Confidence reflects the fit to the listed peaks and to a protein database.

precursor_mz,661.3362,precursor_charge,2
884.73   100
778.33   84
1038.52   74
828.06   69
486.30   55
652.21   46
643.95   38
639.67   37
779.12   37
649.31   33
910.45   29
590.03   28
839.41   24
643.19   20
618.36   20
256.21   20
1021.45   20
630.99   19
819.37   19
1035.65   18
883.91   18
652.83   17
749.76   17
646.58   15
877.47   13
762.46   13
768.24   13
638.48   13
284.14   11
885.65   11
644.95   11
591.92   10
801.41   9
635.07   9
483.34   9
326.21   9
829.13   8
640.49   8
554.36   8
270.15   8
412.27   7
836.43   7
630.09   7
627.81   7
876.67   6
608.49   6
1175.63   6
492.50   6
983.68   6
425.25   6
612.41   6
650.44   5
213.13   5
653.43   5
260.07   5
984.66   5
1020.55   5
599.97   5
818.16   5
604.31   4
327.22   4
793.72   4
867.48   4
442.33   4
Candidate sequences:
1) [Carbamidomethyl]-LIQAADYDVEK (prob. 45%)
Observed mass: 1320.658 Da
Ions assigned: [(768.24, "y6"), (839.41, "y7"), (910.45, "y8"), (1038.52, "y9"), (284.14, "b2"), (412.27, "b3"), (483.34, "b4"), (554.36, "b5"), (1175.63, "b10"), (1020.55, "y9-H2O"), (1021.45, "y9-NH3"), (256.21, "a2"), (652.21, "prec-H2O^2+")]

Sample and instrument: The biological material was derived from Bacillus subtilis subsp. subtilis str. 168. Sample conditions: strain: 168 trp+; material: cells; extract: Lys-C digest; method: LTQ Orbitrap Elite, CID. Peptide fragmentation: CID. MS2 resolution: low (0.5 m/z tolerance).